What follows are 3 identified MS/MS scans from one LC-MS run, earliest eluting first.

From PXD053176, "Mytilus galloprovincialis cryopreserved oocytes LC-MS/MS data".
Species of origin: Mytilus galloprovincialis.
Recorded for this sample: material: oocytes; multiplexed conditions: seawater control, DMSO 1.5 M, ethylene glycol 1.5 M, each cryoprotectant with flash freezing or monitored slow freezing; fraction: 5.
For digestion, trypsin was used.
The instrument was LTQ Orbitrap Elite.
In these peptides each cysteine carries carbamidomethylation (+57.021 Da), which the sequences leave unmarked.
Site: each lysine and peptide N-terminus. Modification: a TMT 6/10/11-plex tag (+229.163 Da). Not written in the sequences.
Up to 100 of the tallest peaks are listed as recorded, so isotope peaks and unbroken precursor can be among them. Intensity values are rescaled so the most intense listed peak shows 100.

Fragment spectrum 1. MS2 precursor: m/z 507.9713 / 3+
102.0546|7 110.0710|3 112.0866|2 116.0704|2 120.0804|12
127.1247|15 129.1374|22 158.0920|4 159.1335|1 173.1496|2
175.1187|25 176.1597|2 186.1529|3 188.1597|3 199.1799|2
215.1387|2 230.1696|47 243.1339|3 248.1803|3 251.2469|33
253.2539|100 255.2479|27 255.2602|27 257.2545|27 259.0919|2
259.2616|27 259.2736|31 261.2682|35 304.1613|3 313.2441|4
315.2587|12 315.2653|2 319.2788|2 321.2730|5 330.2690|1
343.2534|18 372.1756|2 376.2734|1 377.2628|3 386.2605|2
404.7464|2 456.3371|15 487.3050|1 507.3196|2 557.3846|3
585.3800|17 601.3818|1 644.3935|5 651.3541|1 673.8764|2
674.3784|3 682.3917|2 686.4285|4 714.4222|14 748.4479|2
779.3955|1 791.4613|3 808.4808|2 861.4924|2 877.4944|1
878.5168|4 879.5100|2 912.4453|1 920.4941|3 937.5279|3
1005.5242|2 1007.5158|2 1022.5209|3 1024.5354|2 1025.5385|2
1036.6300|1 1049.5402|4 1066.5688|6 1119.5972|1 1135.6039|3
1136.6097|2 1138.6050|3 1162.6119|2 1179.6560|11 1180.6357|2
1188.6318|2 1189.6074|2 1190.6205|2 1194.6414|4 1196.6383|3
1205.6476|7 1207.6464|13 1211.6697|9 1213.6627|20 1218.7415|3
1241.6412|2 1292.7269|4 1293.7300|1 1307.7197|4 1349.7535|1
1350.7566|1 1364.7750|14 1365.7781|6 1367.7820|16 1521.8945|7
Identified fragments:
175.1187 y(1)+ +R
557.3846 y(4)+ +RLL
808.4808 y(6)+ +NH
404.7464 y(6)++
937.5279 y(7)+ +E
1066.5688 y(8)+ +E
1179.6560 y(9)+ +L
343.2534 b(1)+ +L
456.3371 b(2)+ +L
585.3800 b(3)+ +E
714.4222 b(4)+ +E
158.0920 y(1)-NH3+
791.4613 y(6)-NH3+
920.4941 y(7)-NH3+
1049.5402 y(8)-NH3+
315.2587 a(1)+
686.4285 a(4)+
1521.8945 prec+
102.0546 immonium E
110.0710 immonium H
112.0866 immonium R-NH3
230.1696 intact tag
127.1247 reporter ion
129.1374 reporter ion
Suggested sequence: LLEENHRLLR, 99%
Mass error: -4.5 ppm | Neutral mass: 1520.892 Da

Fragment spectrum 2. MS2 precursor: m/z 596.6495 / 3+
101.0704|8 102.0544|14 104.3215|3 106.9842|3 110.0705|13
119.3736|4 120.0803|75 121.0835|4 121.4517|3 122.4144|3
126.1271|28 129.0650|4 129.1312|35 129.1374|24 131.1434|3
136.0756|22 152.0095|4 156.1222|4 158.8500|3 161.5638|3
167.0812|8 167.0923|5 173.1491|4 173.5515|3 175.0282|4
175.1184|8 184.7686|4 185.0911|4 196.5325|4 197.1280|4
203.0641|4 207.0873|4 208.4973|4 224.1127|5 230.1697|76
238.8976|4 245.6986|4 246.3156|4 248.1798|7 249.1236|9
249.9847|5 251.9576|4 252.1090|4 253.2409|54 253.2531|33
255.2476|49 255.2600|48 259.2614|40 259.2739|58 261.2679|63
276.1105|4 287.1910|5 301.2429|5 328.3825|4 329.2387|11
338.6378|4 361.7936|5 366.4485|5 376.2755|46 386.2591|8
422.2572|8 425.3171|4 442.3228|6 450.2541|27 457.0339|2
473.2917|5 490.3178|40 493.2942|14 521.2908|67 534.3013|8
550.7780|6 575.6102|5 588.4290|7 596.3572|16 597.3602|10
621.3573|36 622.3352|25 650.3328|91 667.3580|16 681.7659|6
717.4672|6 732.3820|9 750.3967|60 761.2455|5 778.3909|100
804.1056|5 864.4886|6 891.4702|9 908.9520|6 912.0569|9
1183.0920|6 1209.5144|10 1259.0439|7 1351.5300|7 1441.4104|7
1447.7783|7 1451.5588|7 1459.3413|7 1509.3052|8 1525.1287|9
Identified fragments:
376.2755 y(1)+ +K
490.3178 y(2)+ +N
621.3573 y(3)+ +M
750.3967 y(4)+ +E
287.1910 b(1)+ +G
450.2541 b(2)+ +Y
521.2908 b(3)+ +A
650.3328 b(4)+ +E
778.3909 b(5)+ +Q
891.4702 b(6)+ +L
473.2917 y(2)-NH3+
732.3820 y(4)-H2O+
422.2572 a(2)+
493.2942 a(3)+
622.3352 a(4)+
101.0704 immonium Q
102.0544 immonium E
120.0803 immonium F
136.0756 immonium Y
230.1697 intact tag
126.1271 reporter ion
129.1312 reporter ion
129.1374 reporter ion
131.1434 reporter ion
121.0835 immonium F iso1
Suggested sequence: GYAEQLFEMNK, 99%
Mass error: -3.5 ppm | Neutral mass: 1786.927 Da

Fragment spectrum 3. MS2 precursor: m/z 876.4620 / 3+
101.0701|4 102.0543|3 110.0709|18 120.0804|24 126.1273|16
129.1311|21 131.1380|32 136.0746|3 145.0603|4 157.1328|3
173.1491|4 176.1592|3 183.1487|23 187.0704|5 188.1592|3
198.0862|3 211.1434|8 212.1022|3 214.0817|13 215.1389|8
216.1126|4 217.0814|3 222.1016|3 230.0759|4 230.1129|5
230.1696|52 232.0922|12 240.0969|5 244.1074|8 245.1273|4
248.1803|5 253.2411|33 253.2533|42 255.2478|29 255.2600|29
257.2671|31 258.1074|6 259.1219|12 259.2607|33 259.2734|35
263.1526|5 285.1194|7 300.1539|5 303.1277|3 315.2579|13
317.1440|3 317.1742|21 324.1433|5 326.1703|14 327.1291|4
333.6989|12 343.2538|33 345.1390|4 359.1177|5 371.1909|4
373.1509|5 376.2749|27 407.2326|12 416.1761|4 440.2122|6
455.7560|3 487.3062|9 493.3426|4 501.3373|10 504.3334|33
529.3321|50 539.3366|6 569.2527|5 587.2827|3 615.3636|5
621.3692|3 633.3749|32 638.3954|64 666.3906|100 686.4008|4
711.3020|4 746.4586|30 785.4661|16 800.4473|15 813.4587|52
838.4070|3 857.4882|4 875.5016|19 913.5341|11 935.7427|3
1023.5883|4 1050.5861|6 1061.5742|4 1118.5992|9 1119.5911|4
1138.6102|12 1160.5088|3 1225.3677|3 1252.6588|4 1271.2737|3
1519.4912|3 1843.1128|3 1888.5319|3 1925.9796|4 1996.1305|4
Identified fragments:
376.2749 y(1)+ +K
504.3334 y(2)+ +Q
633.3749 y(3)+ +E
746.4586 y(4)+ +L
1061.5742 y(6)+ +WE
1118.5992 y(7)+ +G
343.2538 b(1)+ +L
529.3321 b(2)+ +W
666.3906 b(3)+ +H
333.6989 b(3)++
813.4587 b(4)+ +F
407.2326 b(4)++
455.7560 b(5)++ +P
1023.5883 b(6)+ +I
1252.6588 b(8)+ +DN
487.3062 y(2)-NH3+
615.3636 y(3)-H2O+
857.4882 y(5)-H2O+
315.2579 a(1)+
501.3373 a(2)+
638.3954 a(3)+
785.4661 a(4)+
183.1487 internal-PI-CO
211.1434 internal-PI
216.1126 internal-GW-CO
230.0759 internal-DN
230.1129 internal-EQ-CO
240.0969 internal-EQ-H2O
244.1074 internal-GW
245.1273 internal-FP
258.1074 internal-EQ
324.1433 internal-WH
326.1703 internal-PID
359.1177 internal-DNE
371.1909 internal-LEQ
373.1509 internal-GWE
440.2122 internal-PIDN
569.2527 internal-PIDNE
101.0701 immonium Q
102.0543 immonium E
110.0709 immonium H
120.0804 immonium F
230.1696 intact tag
126.1273 reporter ion
129.1311 reporter ion
131.1380 reporter ion
Suggested sequence: LWHFPIDNEQGWELEQK, 99%
Mass error: +2.1 ppm | Neutral mass: 2626.364 Da